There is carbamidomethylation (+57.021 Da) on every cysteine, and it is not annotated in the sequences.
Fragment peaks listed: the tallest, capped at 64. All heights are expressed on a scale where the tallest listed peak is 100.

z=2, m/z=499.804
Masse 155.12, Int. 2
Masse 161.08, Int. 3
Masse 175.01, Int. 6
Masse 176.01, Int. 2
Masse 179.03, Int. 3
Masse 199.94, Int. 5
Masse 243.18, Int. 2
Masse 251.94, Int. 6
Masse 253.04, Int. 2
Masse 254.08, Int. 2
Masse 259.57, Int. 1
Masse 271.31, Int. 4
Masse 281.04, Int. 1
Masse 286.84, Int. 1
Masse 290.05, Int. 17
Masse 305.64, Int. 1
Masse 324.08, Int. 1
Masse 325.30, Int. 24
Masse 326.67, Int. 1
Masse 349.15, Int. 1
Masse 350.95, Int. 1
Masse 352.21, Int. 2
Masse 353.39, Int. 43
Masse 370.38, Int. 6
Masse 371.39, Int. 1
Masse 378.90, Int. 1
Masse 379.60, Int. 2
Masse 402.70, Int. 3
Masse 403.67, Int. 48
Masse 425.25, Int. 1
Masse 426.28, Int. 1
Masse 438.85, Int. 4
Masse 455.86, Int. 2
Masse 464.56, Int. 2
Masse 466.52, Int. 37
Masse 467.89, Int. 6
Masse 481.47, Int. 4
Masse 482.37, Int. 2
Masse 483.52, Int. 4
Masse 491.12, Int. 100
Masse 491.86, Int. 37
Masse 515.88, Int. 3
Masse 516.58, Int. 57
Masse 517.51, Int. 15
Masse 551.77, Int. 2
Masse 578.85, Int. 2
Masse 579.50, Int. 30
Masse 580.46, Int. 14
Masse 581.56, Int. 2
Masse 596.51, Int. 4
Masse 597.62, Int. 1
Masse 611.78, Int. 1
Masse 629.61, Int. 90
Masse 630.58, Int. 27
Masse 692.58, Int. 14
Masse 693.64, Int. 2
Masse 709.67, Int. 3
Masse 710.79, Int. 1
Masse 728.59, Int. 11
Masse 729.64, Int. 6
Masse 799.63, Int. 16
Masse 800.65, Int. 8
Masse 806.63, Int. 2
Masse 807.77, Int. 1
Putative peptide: QAAVLLLDR
ID confidence: high, 99%
Competing matches: -
Chemical formula: C44H79N13O13
Monoisotopic mass: 997.5920 Da
Share of listed intensity explained: 75%
Bond coverage: 6 of 8
Protein match: Secreted protein (SLIV_05455, A0ABN4DNC0)
Protein's organism: Streptomyces lividans
Neutral mass: 997.593 Da
Stretches of unproven order: Q1-A2, D8-R9
Peak identities: precursor-H2O++ = 491.12, y5 = 629.61, y4 = 516.58, y3 = 403.67, b4-NH3 = 353.39, b6-NH3 = 579.50, y5 isotope = 630.58, y2 = 290.05, y7 = 799.63, y4 isotope = 517.51, b7-NH3 = 692.58, b6-NH3 isotope = 580.46, y6 = 728.59, y7 isotope = 800.65, b4 = 370.38, y6 isotope = 729.64, b3 = 271.31, b5 = 483.52, b6 = 596.51, b7 = 709.67, b4-H2O = 352.21, a3 = 243.18, b8-H2O = 806.63, b7-NH3 isotope = 693.64, b4 isotope = 371.39, b6 isotope = 597.62, b7 isotope = 710.79

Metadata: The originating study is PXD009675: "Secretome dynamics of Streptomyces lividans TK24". Species sampled: Streptomyces lividans TK24. The sample: strain: TK24; material: culture supernatant (secretome); medium: minimal medium; time: late-log exponential phase; method: in-solution digestion. Protease: trypsin. Tandem mass spectra were obtained by CID. The fragment scans are low resolution (about ±0.5 m/z).